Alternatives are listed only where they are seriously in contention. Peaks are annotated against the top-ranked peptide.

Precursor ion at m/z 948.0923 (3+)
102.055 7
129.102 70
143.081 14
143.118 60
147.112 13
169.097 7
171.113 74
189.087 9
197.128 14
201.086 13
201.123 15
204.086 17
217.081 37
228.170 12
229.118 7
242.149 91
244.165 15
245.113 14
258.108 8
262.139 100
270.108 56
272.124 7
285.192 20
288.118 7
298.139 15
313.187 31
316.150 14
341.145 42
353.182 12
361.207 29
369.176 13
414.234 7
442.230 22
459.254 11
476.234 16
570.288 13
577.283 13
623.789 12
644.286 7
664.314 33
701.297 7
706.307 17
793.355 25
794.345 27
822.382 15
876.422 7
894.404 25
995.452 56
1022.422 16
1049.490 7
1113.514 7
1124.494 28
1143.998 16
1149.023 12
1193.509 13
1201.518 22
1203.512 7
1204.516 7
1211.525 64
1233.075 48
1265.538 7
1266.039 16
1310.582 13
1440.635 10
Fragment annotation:
262.14 y2 +KD
361.21 y3 +V
476.23 y4 +D
577.28 y5 +T
664.31 y6 +S
793.36 y7 +E
894.40 y8 +T
995.45 y9 +T
1124.49 y10 +E
1211.53 y11 +S
1310.58 y12 +V
1265.54 y24++
171.11 b2 +GL
242.15 b3 +A
313.19 b4 +A
442.23 b5 +E
644.29 b7 +DS
1203.51 b13
245.11 y2-NH3
1193.51 y11-H2O
143.12 a2
285.19 a4
414.23 a5
143.08 int(AA)
189.09 int(ST)
201.09 int(AE)
201.12 int(LS)
217.08 int(SE)
228.17 int(VK)
229.12 int(DL)
272.12 int(AAE)
298.14 int(DLS-H2O)
316.15 int(DLS)
102.06 immonium E
1204.52 b13 M+1
1266.04 y24++ M+1
Suggested sequence: GLAAEDSGGDSKDLSEVSETTESTDVKD (secure)
Molecular formula: C113H184N30O55
Precursor error: +1.0 ppm
Bond coverage: 17 of 27
From protein: N-alpha-acetyltransferase 10 (NAA10, P41227)
Protein positions: 199-226
Species: Homo sapiens
Neutral mass: 2841.255 Da

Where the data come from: Sample organism: Homo sapiens. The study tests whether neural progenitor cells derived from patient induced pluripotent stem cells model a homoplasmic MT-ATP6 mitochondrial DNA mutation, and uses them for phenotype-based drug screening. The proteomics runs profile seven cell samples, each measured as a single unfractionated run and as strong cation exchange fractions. The sample: method: strong cation exchange fractionation; extract: strong cation exchange peptide fraction; fraction: SCX fraction 2. Fragmentation was carried out by HCD.